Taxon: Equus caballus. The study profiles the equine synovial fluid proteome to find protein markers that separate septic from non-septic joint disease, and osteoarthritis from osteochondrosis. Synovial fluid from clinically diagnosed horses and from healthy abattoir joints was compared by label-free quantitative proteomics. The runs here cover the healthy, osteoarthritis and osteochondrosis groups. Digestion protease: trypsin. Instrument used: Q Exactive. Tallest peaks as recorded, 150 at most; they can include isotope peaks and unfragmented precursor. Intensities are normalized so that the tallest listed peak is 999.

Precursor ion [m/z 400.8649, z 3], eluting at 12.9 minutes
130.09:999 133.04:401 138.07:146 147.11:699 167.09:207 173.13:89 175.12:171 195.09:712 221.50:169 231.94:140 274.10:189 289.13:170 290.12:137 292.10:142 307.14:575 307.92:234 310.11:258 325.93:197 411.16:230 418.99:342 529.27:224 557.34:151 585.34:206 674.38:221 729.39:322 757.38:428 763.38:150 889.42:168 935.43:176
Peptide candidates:
- HGDTVRVEC(+57.02)K | 0.99
Modified residues: carbamidomethylation on C9
Molecular formula: C48H81N17O17S
Theoretical neutral mass: 1199.5717 Da
Mass error: +1.0 ppm
Matched intensity: 57%
Bonds covered: 5 of 9
From protein: Coagulation factor XIII B chain (F13B, A0A9L0S2P1)
Residues: 348-357
Protein's organism: Equus caballus
Neutral mass: 1199.573 Da
Order not fixed by the main ion series: H1-G2, V5-E8
Ions assigned: 130.09 y1-17; 133.04 C(cam) immonium; 147.11 y1; 167.09 a2; 195.09 b2; 274.10 int GDT; 289.13 y2-18; 290.12 y2-17; 292.10 b3-18; 307.14 y2; 310.11 b3; 411.16 b4